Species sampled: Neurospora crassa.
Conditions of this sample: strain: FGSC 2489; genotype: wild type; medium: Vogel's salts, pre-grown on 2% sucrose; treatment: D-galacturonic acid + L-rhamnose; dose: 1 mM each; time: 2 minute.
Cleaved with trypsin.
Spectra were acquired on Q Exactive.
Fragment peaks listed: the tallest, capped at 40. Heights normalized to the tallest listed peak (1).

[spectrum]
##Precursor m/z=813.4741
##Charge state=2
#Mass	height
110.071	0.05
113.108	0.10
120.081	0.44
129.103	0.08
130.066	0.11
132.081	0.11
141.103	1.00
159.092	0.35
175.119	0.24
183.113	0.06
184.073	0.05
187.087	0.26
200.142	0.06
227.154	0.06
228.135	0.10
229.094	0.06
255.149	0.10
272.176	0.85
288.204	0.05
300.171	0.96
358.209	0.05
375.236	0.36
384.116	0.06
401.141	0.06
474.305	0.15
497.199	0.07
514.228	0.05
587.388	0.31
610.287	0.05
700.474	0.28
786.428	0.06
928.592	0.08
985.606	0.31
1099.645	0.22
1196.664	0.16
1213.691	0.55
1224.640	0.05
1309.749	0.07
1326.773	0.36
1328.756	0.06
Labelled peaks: 159.092: imm. W | 175.119: y1 | 228.135: int IN | 229.094: int NN | 272.176: a2 | 288.204: y2 | 300.171: b2 | 358.209: y3-17 | 375.236: y3 | 401.141: int NNGD | 474.305: y4 | 587.388: y5 | 700.474: y6 | 928.592: y8 | 985.606: y9 | 1099.645: y10 | 1196.664: y11-17 | 1213.691: y11 | 1309.749: y12-17 | 1326.773: y12
Top hit: IWINNGDIILVSLR (99%)
Modified residues: none
Elemental formula: C75H124N20O20
Precursor mass error: +2.2 ppm
Cleavages seen: 11 of 13
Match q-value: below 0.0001
Protein match: Eukaryotic translation initiation factor 1A (NCU07437, Q7SF16)
Protein's organism: Neurospora crassa